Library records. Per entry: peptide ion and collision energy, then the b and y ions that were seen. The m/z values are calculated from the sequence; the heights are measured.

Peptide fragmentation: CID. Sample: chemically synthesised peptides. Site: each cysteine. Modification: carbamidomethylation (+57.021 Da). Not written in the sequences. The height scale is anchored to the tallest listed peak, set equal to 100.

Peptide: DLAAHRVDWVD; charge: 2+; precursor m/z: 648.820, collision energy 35
229.118	4	b2
233.113	2	y2
254.629	2	b5(2+)
300.155	7	b3
371.193	3	b4
382.214	1	b7(2+)
419.193	10	y3
439.728	20	b8(2+)
463.728	3	y7(2+)
499.246	6	y8(2+)
508.251	6	b5
532.767	80	b9(2+)
534.219	3	y4
534.765	21	y9(2+)
582.301	100	b10(2+)
591.307	13	y10(2+)
633.288	2	y5
664.353	6	b6
763.421	10	b7
789.389	12	y6
878.448	27	b8
926.448	19	y7
997.485	8	y8
1064.527	9	b9
1068.522	6	y9

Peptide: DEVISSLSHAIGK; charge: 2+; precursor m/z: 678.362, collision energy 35
204.134	6	y2
245.077	27	b2
317.218	6	y3
344.145	37	b3
388.255	6	y4
406.735	2	y8(2+)
450.251	6	y9(2+)
457.229	9	b4
484.738	2	b9(2+)
506.793	16	y10(2+)
525.314	10	y5
544.261	6	b5
556.327	21	y11(2+)
576.798	1	b11(2+)
605.309	2	b12(2+)
612.346	31	y6
620.848	13	y12(2+)
631.293	2	b6
725.430	13	y7
744.377	1	b7
812.462	28	y8
831.409	2	b8
899.495	100	y9
968.468	4	b9
1012.579	42	y10
1039.505	10	b10
1111.647	5	y11
1152.589	32	b11
1209.611	5	b12

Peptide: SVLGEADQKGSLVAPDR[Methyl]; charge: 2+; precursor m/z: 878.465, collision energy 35
300.192	3	b3
357.213	1	b4
401.214	26	y3
472.251	47	y4
478.780	1	y9(2+)
486.256	15	b5
542.809	5	y10(2+)
557.293	3	b6
571.320	19	y5
600.323	2	y11(2+)
635.841	18	y12(2+)
672.320	14	b7
684.404	16	y6
700.362	7	y13(2+)
728.873	33	y14(2+)
771.436	21	y7
785.415	63	y15(2+)
800.378	8	b8
828.457	100	y8
834.949	4	y16(2+)
928.473	7	b9
956.552	34	y9
985.495	12	b10
1072.527	6	b11
1084.611	58	y10
1185.611	8	b12
1199.638	30	y11
1270.675	24	y12
1284.679	24	b13
1355.717	24	b14
1399.718	3	y13
1456.739	11	y14
1567.796	16	b16
1569.823	3	y15

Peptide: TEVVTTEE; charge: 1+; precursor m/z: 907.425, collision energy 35
330.166	2	b3
429.234	4	b4
479.198	14	y4
530.282	16	b5
578.267	11	y5
631.330	16	b6
677.335	8	y6
760.372	100	b7
806.378	2	y7

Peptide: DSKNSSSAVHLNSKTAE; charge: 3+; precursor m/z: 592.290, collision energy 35
219.098	5	y2
320.145	5	y3
331.161	5	b3
445.204	10	b4
448.240	5	y4
450.233	64	y8(2+)
499.767	10	y9(2+)
507.236	26	b10(2+)
532.236	5	b5
535.272	29	y5
563.778	17	b11(2+)
578.801	12	y11(2+)
619.268	5	b6
620.799	7	b12(2+)
622.318	17	y12(2+)
649.315	57	y6
664.315	12	b13(2+)
665.833	43	y13(2+)
706.300	5	b7
722.855	100	y14(2+)
728.363	43	b14(2+)
762.399	52	y7
777.337	10	b8
778.887	17	b15(2+)
786.902	14	y15(2+)
814.405	29	b16(2+)
876.406	21	b9
899.458	24	y8
998.527	5	y9
1013.465	2	b10
1126.549	5	b11

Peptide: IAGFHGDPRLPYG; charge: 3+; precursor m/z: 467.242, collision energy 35
185.128	8	b2
336.155	1	y3
349.666	5	b7(2+)
351.700	6	y6(2+)
389.218	1	b4
449.239	2	y4
506.254	3	y9(2+)
532.785	2	b10(2+)
579.788	1	y10(2+)
581.312	5	b11(2+)
608.299	70	y11(2+)
643.817	100	y12(2+)
662.844	9	b12(2+)
698.326	5	b7
702.393	16	y6
874.442	1	y8

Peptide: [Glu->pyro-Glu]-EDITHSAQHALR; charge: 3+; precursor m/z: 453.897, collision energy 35
175.119	11	y1
227.066	5	b2
248.653	47	y4(2+)
288.203	28	y2
289.632	5	b5(2+)
312.682	14	y5(2+)
333.148	3	b6(2+)
340.150	10	b3
348.201	23	y6(2+)
359.240	78	y3
368.667	10	b7(2+)
391.717	100	y7(2+)
432.696	61	b8(2+)
441.198	24	b4
460.246	11	y8(2+)
496.299	69	y4
501.225	57	b9(2+)
510.770	54	y9(2+)
536.744	20	b10(2+)
567.312	14	y10(2+)
578.257	15	b5
593.286	5	b11(2+)
624.358	19	y5
665.289	9	b6
695.395	8	y6
736.326	15	b7
782.427	9	y7
864.385	28	b8

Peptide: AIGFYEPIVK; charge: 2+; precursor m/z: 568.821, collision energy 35
185.128	15	b2
242.150	9	b3
246.181	1	y2
374.716	2	y6(2+)
389.218	19	b4
448.250	4	y7(2+)
456.318	16	y4
476.761	15	y8(2+)
533.303	8	y9(2+)
552.282	15	b5
585.361	18	y5
681.324	7	b6
748.424	78	y6
891.461	2	b8
895.492	11	y7
952.514	100	y8
990.529	11	b9

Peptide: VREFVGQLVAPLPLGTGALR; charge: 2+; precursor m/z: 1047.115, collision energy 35
359.240	1	y3
385.219	5	b3
416.262	7	y4
517.309	3	y5
532.288	6	b4
533.324	2	y11(2+)
574.331	12	y6
598.843	1	b11(2+)
631.356	6	b5
639.401	1	y13(2+)
655.385	1	b12(2+)
687.415	3	y7
688.378	9	b6
703.911	2	b13(2+)
731.941	4	y15(2+)
760.453	3	b14(2+)
784.468	41	y8
788.964	6	b15(2+)
816.436	16	b7
839.488	2	b16(2+)
867.999	5	b17(2+)
897.552	7	y9
903.517	4	b18(2+)
919.530	2	y18(2+)
929.520	20	b8
994.604	100	y10
997.581	9	y19(2+)
1028.589	51	b9
1065.641	82	y11
1099.626	53	b10
1164.710	56	y12
1196.679	4	b11
1277.794	38	y13
1309.763	56	b12
1405.853	9	y14
1406.815	8	b13
1462.874	47	y15
1519.900	13	b14
1561.942	11	y16
1576.921	6	b15
1677.969	4	b16
1709.011	13	y17
1734.990	2	b17
1806.027	4	b18
1838.053	14	y18
1919.111	16	b19

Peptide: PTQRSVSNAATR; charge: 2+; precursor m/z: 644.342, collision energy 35
199.108	4	b2
276.167	6	y2
310.162	3	y6(2+)
327.166	4	b3
335.188	1	b6(2+)
347.204	4	y3
418.241	21	y4
435.725	7	b8(2+)
471.244	15	b9(2+)
481.262	20	y9(2+)
483.267	25	b4
506.762	8	b10(2+)
532.284	8	y5
545.292	24	y10(2+)
557.286	6	b11(2+)
570.299	13	b5
595.815	44	y11(2+)
619.316	39	y6
669.368	11	b6
718.384	24	y7
756.400	3	b7
805.416	100	y8
870.443	13	b8
941.480	21	b9
961.517	3	y9
1012.517	52	b10
1113.565	39	b11

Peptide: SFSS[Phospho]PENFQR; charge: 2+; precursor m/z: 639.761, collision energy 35
235.108	37	b2
303.178	19	y2
322.140	9	b3
395.696	8	y6(2+)
450.246	43	y3
479.195	4	y7(2+)
489.138	5	b4
522.711	82	y8(2+)
564.289	60	y4
586.191	2	b5
596.245	13	y9(2+)
693.331	5	y5
715.233	8	b6
790.384	100	y6
829.276	8	b7
957.383	19	y7
976.345	5	b8
1044.415	52	y8
1104.403	6	b9